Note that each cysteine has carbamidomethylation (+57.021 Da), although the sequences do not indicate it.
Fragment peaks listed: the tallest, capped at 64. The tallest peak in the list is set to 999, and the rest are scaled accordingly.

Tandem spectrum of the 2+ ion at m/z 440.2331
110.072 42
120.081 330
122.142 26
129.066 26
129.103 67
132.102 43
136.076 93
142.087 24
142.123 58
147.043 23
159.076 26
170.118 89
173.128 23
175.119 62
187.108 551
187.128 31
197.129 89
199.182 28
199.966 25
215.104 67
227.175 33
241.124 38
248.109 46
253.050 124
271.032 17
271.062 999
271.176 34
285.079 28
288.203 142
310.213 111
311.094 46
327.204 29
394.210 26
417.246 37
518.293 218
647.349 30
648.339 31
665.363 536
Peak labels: 120.081 = imm. F, 175.119 = y1, 187.108 = a2, 215.104 = b2, 271.176 = y2-NH3, 288.203 = y2, 417.246 = y3, 518.293 = y4, 647.349 = y5-H2O, 648.339 = y5-NH3, 665.363 = y5
First choice: DVFTELR [almost certain]
Modifications: none | Molecular formula: C39H62N10O13 | Calculated monoisotopic mass: 878.4498 Da | Precursor error: +2.1 ppm | Bond coverage: 5 of 6 | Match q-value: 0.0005 | From protein: Spectrin beta chain, non-erythrocytic 5 isoform X1 (sptbn5, A0AB32T6Z4) | Position in protein: 48-54 | Protein's organism: Danio rerio | Specificity: one end was not made by the enzyme

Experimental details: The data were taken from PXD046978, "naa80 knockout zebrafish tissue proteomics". Sample origin: Danio rerio. Recorded for this sample: material: gut; genotype: wild type. The peptides come from proteins digested with trypsin. MS/MS on Orbitrap Exploris 480, fragmentation by HCD.